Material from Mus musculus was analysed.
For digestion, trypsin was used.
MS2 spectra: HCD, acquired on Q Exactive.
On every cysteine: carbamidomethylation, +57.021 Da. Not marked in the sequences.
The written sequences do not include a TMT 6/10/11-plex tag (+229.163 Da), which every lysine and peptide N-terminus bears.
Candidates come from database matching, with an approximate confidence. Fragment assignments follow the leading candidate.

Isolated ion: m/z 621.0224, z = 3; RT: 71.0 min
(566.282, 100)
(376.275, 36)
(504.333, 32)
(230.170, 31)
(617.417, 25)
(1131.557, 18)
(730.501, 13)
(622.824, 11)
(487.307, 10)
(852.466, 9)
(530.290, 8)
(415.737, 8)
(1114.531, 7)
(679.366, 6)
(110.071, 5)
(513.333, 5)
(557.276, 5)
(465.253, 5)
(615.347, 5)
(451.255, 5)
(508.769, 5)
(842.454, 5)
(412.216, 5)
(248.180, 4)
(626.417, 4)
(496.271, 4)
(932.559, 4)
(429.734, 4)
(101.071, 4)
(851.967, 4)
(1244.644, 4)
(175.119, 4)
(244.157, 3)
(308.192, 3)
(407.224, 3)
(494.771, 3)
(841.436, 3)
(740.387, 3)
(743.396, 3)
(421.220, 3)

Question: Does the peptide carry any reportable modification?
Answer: No modifications to list.

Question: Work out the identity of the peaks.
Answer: b8++ at 566.282, y1 at 376.275, y2 at 504.333, tag ion at 230.170, y3 at 617.417, b8 at 1131.557, y4 at 730.501, b9++ at 622.824, y2-NH3 at 487.307, b8-NH3 at 1114.531, b10++ at 679.366, b8-H2O++ at 557.276, b6++ at 465.253, precursor-NH3+++ at 615.347, b7++ at 508.769, y6 at 932.559, b5++ at 429.734, Imm-Q at 101.071, b9 at 1244.644, y2-NH3++ at 244.157, b5-NH3 at 841.436, b4-NH3 at 740.387, b11++ at 743.396, b5-NH3++ at 421.220

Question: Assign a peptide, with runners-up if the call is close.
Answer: {"QRENTASDILQK": "99%"}

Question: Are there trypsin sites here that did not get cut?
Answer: 1 skipped, after R2.